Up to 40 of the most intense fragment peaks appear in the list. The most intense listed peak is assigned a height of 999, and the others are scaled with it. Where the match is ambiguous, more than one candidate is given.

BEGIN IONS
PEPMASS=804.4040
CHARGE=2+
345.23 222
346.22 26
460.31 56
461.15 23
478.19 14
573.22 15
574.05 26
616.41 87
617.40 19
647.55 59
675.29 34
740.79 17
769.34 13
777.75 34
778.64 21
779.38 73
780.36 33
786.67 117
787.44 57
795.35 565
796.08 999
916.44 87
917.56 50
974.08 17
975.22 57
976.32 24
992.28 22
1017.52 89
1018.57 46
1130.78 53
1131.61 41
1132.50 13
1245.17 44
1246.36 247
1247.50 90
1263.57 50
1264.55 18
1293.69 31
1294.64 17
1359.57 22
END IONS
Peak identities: {"y3": 345.23, "b3": 478.19, "y6": 616.41, "y6+i": 617.40, "y11^2": 647.55, "b5-NH3": 675.29, "y7": 779.38, "y7+i": 780.36, "parent-H2O^2": 795.35, "y8": 916.44, "y8+i": 917.56, "y9": 1017.52, "y9+i": 1018.57, "b10": 1263.57, "b10+i": 1264.55, "y11": 1293.69, "y11+i": 1294.64, "b11-NH3": 1359.57}
Best candidate: QWYLTHYGVDIGR
Posterior probability: 99%
Other contenders: none close
Mass error: +2.6 ppm; Matched intensity: 43%; Bond coverage: 7 of 12; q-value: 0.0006

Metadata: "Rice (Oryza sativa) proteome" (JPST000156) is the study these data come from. The sample material stems from Oryza sativa. The digest was prepared with trypsin. Instrument used: LTQ Orbitrap. The fragment scans are low resolution (about ±0.5 m/z).